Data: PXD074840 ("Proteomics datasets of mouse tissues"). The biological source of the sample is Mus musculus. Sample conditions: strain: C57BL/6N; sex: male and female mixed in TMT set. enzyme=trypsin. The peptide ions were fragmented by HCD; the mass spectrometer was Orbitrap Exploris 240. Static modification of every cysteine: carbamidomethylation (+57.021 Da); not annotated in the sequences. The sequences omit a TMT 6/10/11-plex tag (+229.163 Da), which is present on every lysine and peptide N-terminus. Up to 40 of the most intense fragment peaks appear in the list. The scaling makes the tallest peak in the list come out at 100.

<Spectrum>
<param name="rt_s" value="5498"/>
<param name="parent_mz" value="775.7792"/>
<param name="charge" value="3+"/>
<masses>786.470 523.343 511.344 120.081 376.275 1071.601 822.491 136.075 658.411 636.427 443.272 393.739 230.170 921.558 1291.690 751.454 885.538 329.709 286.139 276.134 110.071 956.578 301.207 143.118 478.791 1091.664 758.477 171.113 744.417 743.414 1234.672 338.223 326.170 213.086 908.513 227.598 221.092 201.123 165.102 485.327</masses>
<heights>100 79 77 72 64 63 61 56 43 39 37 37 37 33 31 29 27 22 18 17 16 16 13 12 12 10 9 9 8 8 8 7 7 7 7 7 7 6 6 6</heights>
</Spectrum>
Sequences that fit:
- APIFQVADYGIVADLFK - almost certain, 99%
Modifications: only the fixed ones | Molecular formula: C106[13C]8H175N21[15N]2O28 | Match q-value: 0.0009 | Protein: Electron transfer flavoprotein subunit alpha, mitochondrial (Etfa, Q99LC5)
Annotated peaks: imm F 120.081, imm Y 136.075, internal VA-CO 143.118, internal VA 171.113, internal YG 221.092, whole tag 230.170, internal FQ 276.134, internal VAD 286.139, b1 301.207, y1 376.275, b3 511.344, y2 523.343, y3 636.427, b4 658.411, y4 751.454, a5 758.477, b5 786.470, y5 822.491, b6 885.538, y6 921.558, b7 956.578, b8 1071.601, y8 1091.664, b9 1234.672, b10 1291.690